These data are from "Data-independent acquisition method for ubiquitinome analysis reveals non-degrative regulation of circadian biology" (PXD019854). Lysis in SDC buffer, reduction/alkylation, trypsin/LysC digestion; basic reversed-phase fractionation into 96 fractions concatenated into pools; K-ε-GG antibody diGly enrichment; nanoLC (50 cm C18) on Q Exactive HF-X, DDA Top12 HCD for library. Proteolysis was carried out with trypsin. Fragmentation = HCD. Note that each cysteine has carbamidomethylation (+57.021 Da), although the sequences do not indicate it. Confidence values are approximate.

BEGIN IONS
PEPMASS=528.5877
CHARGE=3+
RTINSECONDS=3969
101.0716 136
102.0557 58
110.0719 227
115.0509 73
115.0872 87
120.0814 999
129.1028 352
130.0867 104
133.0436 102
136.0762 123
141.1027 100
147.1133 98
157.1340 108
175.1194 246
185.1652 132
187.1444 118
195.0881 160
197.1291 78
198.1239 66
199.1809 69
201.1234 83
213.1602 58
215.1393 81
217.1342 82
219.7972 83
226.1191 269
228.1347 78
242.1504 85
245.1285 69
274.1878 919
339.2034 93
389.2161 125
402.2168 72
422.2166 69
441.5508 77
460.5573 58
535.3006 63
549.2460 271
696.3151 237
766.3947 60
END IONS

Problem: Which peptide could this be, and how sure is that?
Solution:
1) FPQLCK(gg)FCDVR (99%)

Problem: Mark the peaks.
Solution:
101.0716	imm(Q)
120.0814	imm(F)
133.0436	imm(C(cam))
175.1194	y1
198.1239	int PQ-CO
217.1342	a2
226.1191	int PQ
242.1504	int QL
245.1285	b2
274.1878	y2
339.2034	int PQL
389.2161	y3
549.2460	y4
696.3151	y5